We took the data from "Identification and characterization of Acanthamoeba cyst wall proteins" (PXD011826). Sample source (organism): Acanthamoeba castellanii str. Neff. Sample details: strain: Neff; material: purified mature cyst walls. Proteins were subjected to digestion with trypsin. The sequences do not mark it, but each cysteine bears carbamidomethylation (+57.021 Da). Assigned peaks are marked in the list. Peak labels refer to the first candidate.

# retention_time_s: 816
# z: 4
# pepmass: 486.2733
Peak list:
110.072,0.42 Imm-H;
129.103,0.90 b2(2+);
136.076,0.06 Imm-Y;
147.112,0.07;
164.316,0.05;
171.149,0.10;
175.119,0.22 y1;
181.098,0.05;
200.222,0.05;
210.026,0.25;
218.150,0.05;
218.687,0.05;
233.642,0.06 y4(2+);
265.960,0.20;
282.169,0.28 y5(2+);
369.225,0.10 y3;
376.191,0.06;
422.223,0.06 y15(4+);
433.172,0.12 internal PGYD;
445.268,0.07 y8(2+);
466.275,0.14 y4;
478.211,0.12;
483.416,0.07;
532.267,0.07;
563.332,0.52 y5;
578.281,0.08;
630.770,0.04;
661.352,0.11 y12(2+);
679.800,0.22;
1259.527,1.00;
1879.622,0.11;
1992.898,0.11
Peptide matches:
  KKVHQPGYDPTKPPPPR, 0.90
Theoretical neutral mass: 1941.0585 Da; Intensity explained: 53%; Cleavages seen: 7 of 16; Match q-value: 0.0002; Source protein: Uncharacterized protein (ACA1_283960, L8H8V2); Species: Acanthamoeba castellanii; Precursor neutral mass: 1941.064 Da; Order not fixed by the main ion series: V3-Q5, P6-D9, P10-K12